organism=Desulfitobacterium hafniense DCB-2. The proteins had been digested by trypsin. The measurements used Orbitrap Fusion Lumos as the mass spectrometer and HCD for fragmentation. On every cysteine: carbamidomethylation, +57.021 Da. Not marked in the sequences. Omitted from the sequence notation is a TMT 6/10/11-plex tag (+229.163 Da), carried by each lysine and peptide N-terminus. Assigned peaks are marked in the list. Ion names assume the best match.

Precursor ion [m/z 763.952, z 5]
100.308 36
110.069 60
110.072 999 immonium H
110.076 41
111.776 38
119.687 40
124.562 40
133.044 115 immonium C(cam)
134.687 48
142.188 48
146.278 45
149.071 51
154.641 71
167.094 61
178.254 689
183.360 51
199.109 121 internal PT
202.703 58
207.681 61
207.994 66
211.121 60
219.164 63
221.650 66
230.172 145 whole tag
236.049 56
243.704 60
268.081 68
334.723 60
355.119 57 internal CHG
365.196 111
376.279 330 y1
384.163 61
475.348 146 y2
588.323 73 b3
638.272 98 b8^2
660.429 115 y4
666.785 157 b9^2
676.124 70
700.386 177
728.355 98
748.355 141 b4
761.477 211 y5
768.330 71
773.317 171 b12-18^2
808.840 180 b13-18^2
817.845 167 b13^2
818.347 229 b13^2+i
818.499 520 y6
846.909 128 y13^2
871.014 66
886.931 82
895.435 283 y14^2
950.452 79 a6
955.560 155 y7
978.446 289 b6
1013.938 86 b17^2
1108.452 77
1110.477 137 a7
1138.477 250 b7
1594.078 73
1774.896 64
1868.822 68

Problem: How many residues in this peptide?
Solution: 31 amino acid residues.

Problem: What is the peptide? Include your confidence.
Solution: QETCTECHGSGSAPGTHPTTCSQCHGTGQVK - 0.99

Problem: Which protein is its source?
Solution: Chaperone protein DnaJ (dnaJ, B8FUN3), residues 141 to 171.